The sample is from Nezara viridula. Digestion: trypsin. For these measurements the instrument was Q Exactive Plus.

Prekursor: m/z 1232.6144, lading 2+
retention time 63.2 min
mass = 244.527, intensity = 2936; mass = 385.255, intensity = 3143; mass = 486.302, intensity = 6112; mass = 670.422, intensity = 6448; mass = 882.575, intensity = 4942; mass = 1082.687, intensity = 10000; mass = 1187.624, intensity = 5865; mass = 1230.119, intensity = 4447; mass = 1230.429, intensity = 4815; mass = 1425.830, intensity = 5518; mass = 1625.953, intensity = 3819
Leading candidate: GYDDDSDASLDDISILVLATPIR
Conf.: fairly high, 90%
Other candidates: none
Modified residues: none
Elemental formula: C106H170N26O41
Calculated monoisotopic mass: 2463.2017 Da
Error: +5.1 ppm
Share of listed intensity explained: 69%
From protein: Peptidase S1 domain-containing protein (NEZAVI_LOCUS10083, A0A9P0HG25)
Location: 106-128
Fragment ions: 385.255 is y3 +PIR | 486.302 is y4 +T | 670.422 is y6 +LA | 882.575 is y8 +LV | 1082.687 is y10 +SI | 1425.830 is y13 +DDI | 1625.953 is y15 +SL